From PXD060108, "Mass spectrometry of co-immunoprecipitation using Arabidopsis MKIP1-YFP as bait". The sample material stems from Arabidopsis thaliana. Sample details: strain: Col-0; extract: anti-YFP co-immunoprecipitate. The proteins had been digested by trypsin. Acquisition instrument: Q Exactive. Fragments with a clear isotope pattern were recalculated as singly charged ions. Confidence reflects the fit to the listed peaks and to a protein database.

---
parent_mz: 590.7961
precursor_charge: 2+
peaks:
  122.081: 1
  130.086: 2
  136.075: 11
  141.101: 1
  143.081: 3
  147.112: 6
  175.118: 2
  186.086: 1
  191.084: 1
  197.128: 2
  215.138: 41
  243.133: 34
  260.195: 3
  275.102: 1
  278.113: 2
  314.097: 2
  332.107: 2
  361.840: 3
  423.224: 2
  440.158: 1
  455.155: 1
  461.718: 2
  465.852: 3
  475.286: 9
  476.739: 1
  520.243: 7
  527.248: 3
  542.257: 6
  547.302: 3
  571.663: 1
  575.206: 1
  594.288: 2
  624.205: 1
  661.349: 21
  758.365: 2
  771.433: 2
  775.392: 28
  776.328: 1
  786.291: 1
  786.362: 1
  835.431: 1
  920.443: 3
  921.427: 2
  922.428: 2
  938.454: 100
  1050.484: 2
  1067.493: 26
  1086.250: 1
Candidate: IEYNADNTIK
Confidence: high
Share of listed intensity explained: 84%; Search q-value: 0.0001; Order not fixed by the main ion series: A5-D6, N7-T8
Labelled peaks:
130.09 → y1-NH3
136.08 → immonium Y
147.11 → y1
186.09 → NA internal
215.14 → a2
243.13 → b2
260.20 → y2
278.11 → YN internal
475.29 → y4
520.24 → b4
661.35 → y6
758.37 → y7-NH3
775.39 → y7
920.44 → y8-H2O
921.43 → y8-NH3
922.43 → y8-NH3+i
938.45 → y8
1067.49 → y9